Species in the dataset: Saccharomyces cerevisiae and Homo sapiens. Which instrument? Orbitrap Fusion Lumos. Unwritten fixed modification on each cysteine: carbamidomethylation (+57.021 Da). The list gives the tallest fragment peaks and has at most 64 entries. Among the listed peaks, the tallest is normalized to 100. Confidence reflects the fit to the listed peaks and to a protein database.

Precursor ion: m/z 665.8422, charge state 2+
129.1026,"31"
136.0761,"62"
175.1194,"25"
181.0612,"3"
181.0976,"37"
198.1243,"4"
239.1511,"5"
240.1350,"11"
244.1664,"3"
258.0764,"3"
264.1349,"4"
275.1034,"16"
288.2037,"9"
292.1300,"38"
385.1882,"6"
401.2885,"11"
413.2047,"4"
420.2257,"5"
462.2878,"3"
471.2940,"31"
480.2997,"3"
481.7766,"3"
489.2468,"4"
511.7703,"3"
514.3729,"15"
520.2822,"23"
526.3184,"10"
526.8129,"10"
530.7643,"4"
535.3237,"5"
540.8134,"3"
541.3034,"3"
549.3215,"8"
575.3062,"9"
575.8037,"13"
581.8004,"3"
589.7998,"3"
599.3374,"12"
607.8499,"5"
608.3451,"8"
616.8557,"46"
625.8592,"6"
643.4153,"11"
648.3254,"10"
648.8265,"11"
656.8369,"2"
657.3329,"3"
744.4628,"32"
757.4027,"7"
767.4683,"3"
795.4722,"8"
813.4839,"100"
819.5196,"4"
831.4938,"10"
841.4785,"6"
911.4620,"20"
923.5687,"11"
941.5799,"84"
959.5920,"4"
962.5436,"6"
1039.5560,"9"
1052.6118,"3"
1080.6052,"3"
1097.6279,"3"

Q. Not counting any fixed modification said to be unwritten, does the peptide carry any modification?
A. Yes. Present: phosphorylation on S4.

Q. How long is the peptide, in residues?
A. 10 residues long.

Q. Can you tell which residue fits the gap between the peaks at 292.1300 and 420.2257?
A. Subtraction gives 128.0957, which matches the residue mass of lysine (K) (128.0950).

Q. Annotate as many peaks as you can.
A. 175.1194 (y1 +R); 288.2037 (y2 +I); 401.2885 (y3 +L); 514.3729 (y4 +L); 643.4153 (y5 +E); 744.4628 (y6 +T); 911.4620 (y7 +S[Phospho]); 1039.5560 (y8 +K); 520.2822 (y8++); 292.1300 (b2 +YQ); 420.2257 (b3 +K); 813.4839 (y7-H3PO4); 941.5799 (y8-H3PO4); 471.2940 (y8-H3PO4++); 511.7703 (y8-NH3++); 535.3237 (y9-H3PO4++); 575.3062 (y9-H2O++); 575.8037 (y9-NH3++); 275.1034 (b2-NH3); 489.2468 (b4-H3PO4); 264.1349 (a2); 616.8557 (parent-H3PO4++); 656.8369 (parent-H2O++); 657.3329 (parent-NH3++); 136.0761 (immonium Y)

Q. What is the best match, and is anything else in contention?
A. YQKS[Phospho]TELLIR (98%)

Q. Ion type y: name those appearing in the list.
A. y1, y2, y3, y4, y5, y6, y7 and y8.

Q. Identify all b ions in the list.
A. b2 and b3.

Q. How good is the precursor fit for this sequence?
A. Calc. m/z 665.8420, error +0.4 ppm.

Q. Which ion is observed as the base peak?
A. m/z 813.4839, ion y7-H3PO4, the last 7 residues (STELLIR), charge 1+ after loss of phosphoric acid.